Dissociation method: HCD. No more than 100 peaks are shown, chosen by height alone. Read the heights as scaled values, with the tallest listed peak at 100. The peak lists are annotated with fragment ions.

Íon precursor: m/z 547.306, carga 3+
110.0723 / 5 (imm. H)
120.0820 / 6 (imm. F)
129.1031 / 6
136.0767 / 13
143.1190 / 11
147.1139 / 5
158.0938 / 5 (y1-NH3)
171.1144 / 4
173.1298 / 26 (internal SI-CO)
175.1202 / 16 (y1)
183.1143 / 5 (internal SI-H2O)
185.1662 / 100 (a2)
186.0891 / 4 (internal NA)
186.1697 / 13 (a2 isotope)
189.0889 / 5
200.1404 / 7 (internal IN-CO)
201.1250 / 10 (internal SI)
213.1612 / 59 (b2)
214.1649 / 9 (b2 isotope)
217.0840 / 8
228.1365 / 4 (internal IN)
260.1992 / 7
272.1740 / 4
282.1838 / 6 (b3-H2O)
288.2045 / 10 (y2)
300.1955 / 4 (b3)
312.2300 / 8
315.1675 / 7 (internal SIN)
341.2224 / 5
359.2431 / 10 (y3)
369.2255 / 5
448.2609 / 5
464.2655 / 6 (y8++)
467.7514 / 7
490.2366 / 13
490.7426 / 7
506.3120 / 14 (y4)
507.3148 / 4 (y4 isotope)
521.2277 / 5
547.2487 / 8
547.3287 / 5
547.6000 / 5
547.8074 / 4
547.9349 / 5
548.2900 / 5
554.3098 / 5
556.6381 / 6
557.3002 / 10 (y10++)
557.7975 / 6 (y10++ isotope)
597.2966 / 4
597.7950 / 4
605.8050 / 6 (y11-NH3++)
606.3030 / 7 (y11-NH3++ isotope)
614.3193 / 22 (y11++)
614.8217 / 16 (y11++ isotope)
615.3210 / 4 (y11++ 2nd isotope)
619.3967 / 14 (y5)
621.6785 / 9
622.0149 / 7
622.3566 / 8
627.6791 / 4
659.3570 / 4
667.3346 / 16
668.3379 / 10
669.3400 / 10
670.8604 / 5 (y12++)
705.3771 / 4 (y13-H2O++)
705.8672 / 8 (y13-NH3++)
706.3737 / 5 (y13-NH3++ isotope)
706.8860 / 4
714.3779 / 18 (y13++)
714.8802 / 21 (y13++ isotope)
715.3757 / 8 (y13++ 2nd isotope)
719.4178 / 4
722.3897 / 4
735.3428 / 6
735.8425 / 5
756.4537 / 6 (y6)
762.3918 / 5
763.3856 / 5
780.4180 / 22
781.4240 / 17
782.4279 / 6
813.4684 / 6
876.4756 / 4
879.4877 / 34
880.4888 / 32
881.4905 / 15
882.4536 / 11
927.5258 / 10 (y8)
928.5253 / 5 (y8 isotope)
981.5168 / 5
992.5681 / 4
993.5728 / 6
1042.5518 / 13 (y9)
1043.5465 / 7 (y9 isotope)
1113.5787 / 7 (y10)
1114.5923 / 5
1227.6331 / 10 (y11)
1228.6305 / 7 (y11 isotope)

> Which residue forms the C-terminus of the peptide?
That is arginine (R).

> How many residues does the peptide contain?
The peptide has 15 residues.

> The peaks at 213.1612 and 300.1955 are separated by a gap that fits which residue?
gap=87.0343; residue=serine (S); residue mass=87.0320

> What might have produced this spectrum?
LVSINADNGHLFALR (firm)